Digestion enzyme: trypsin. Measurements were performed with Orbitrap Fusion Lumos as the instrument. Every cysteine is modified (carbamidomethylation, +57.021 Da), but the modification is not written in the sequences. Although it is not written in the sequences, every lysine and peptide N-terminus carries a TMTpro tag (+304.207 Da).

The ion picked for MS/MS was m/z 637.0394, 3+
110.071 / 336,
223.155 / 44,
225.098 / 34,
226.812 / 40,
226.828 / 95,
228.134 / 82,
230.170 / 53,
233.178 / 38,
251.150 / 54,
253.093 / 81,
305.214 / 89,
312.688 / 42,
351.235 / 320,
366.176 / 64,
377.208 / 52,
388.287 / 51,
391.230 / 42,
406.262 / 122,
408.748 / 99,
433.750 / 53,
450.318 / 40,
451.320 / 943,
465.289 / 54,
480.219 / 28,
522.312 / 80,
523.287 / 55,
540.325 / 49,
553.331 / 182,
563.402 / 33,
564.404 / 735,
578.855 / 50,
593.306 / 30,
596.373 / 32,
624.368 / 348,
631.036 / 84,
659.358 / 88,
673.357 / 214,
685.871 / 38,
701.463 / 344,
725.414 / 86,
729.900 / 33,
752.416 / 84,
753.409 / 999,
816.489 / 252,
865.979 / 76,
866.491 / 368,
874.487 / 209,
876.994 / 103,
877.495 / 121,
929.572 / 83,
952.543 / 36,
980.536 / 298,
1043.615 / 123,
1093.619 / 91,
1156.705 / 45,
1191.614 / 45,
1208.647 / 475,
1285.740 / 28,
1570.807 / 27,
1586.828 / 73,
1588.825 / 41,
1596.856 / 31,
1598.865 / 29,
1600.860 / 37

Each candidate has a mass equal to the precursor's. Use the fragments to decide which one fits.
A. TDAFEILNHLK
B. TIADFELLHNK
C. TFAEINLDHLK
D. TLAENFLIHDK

Selected: C, TFAEINLDHLK. Matched b and y ions by option: 9 for A, 4 for B, 23 for C and 10 for D.

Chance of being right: 99%
Assigned peaks: imm(H) 110.071 | int HL-CO 223.155 | int DH-CO 225.098 | int IN 228.134 | int HL 251.150 | int DH 253.093 | intact tag 305.214 | y(3)++ 351.235 | int LDH 366.176 | b(1) 406.262 | y(4)++ 408.748 | y(1) 451.320 | y(5)++ 465.289 | int NLDH 480.219 | y(6)++ 522.312 | b(2) 553.331 | y(2) 564.404 | y(7)++ 578.855 | a(3) 596.373 | b(3) 624.368 | parent-H2O+++ 631.036 | b(9)++ 673.357 | y(3) 701.463 | a(4) 725.414 | b(10)++ 729.900 | b(4) 753.409 | y(4) 816.489 | b(5) 866.491 | y(5) 929.572 | a(6) 952.543 | b(6) 980.536 | y(6) 1043.615 | b(7) 1093.619 | y(7) 1156.705 | b(8)-NH3 1191.614 | b(8) 1208.647 | y(8) 1285.740